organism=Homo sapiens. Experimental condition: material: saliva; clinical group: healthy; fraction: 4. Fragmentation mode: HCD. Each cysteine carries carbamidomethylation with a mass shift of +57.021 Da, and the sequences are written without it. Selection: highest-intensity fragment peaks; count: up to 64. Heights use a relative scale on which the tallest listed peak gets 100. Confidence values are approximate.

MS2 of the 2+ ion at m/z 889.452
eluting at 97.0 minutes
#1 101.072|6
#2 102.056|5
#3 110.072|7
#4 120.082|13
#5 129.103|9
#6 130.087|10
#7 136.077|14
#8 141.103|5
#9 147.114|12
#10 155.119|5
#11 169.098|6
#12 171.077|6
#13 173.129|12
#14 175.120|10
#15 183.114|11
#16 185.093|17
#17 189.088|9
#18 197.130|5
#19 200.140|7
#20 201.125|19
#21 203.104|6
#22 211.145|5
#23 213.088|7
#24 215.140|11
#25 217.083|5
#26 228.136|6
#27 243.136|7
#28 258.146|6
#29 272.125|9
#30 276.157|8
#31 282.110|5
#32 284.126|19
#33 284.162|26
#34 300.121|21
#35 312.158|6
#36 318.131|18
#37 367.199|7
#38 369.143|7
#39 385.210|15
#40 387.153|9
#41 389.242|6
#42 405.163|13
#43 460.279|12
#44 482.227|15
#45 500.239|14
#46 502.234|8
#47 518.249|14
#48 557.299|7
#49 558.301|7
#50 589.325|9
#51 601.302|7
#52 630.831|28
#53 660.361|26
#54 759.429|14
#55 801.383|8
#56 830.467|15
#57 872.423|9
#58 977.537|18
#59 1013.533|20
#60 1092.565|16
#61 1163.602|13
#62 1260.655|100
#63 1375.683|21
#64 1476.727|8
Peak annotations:
y1+ +K	147.114
y2+ +E	276.157
y3+ +L	389.242
y4+ +A	460.279
y5+ +E	589.325
y6+ +A	660.361
y7+ +V	759.429
y8+ +A	830.467
y9+ +F	977.537
y10+ +D	1092.565
y11+ +A	1163.602
y12+ +P	1260.655
y12++	630.831
y13+ +D	1375.683
y14+ +T	1476.727
b2+ +LS	201.125
b5+ +TTD	518.249
y1-H2O+	129.103
y1-NH3+	130.087
y2-H2O+	258.146
b2-H2O+	183.114
b3-H2O+	284.162
b4-H2O+	385.210
b5-H2O+	500.239
a2+	173.129
PA-CO internal	141.103
PA internal	169.098
ST-H2O internal	171.077
DP-CO internal	185.093
ST internal	189.088
TT internal	203.104
DP internal	213.088
LE-CO internal	215.140
TD internal	217.083
LE internal	243.136
AEA internal	272.125
DPA internal	284.126
TTD-H2O internal	300.121
TTD internal	318.131
STTD internal	405.163
PADFA internal	502.234
PADFAV internal	601.302
Imm-E	102.056
Imm-F	120.082
Peptide candidates: {"LSTTDPADFAVAEALEK": "almost certain, 99%"}
Bonds covered: 15 of 16
From protein: Afadin (AFDN, P55196)
Residues: 268-284
Organism: Homo sapiens
Measured neutral mass: 1776.889 Da